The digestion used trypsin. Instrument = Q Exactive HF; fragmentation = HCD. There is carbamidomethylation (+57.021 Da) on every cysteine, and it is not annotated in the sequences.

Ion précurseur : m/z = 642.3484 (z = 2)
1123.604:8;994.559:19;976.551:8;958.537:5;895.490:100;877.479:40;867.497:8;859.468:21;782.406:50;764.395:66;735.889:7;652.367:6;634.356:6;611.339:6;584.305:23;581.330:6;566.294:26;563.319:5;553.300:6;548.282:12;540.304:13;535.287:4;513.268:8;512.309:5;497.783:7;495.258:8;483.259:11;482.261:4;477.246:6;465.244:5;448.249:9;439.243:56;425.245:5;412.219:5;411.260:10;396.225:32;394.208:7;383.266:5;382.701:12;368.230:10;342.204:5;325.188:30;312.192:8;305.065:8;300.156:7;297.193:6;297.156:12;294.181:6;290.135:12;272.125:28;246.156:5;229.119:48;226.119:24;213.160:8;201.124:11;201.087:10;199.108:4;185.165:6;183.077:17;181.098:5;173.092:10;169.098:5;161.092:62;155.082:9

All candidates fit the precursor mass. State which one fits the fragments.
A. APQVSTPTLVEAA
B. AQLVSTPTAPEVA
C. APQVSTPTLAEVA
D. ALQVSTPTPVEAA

APQVSTPTLVEAA, labeled A. Ion matches (b and y): 11 for A, 0 for B, 7 for C and 5 for D.

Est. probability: 0.99
Assigned peaks: 895.490: b9, 764.395: b8-H2O, 161.092: y2, 782.406: b8, 229.119: int VE, 877.479: b9-H2O, 396.225: b4, 325.188: int PQV, 272.125: y3-H2O, 566.294: b6-H2O, 226.119: int PQ, 584.305: b6, 994.559: b10, 183.077: int EA-H2O, 540.304: int PTLVE, 297.156: b3, 290.135: y3, 483.259: b5, 201.124: int VE-CO, 201.087: int EA, 368.230: a4, 173.092: int EA-CO, 411.260: int PTLV, 513.268: int PQVST, 213.160: int LV, 1123.604: b11, 867.497: a9, 312.192: int PTL, 976.551: b10-H2O, 300.156: int TPT, 185.165: int LV-CO, 294.181: int PTL-H2O, 611.339: int PTLVEA, 181.098: int TP-H2O, 412.219: int PQVS, 169.098: b2, 465.244: b5-H2O, 342.204: int LVE, 199.108: int TP